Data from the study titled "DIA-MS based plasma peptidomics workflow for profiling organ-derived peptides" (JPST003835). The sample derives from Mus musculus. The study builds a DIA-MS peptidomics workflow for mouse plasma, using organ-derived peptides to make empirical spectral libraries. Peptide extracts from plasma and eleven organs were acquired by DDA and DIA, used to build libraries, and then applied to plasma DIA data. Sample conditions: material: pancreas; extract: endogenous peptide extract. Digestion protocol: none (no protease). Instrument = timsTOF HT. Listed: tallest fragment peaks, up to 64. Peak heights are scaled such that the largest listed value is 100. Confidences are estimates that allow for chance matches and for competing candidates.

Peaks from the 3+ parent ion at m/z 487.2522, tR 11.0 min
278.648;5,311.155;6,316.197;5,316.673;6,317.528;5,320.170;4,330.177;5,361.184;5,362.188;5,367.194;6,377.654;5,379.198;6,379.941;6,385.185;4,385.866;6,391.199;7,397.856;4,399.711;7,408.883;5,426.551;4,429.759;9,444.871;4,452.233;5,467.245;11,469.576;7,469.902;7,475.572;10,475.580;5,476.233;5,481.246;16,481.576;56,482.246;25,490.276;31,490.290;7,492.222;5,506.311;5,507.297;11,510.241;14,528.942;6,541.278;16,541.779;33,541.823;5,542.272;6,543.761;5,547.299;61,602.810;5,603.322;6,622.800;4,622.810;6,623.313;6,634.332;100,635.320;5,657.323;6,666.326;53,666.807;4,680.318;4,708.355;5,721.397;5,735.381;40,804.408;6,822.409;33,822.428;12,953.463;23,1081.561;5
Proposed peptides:
- KSYKMSTSGPRAF (high, 99%)
Mods: none; Elemental formula: C64H102N18O19S; Theoretical neutral mass: 1458.7289 Da; Error: +4.0 ppm; Share of listed intensity explained: 63%; Backbone bonds with an ion: 9 of 12; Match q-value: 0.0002; Taxon: Mus musculus
Fragment matches: 490.276 y(4), 547.299 y(5), 634.332 y(6), 735.381 y(7), 822.409 y(8), 953.463 y(9), 1081.561 y(10), 541.278 y(10)^2, 622.810 y(11)^2, 666.326 y(12)^2, 379.198 b(3), 507.297 b(4), 804.408 y(8)-H2O, 657.323 y(12)-H2O^2, 361.184 b(3)-H2O, 311.155 b(5)-NH3^2, 481.246 precursor-H2O^3, 481.576 precursor-NH3^3, 510.241 int. SYKM, 623.313 y(11)^2 isotope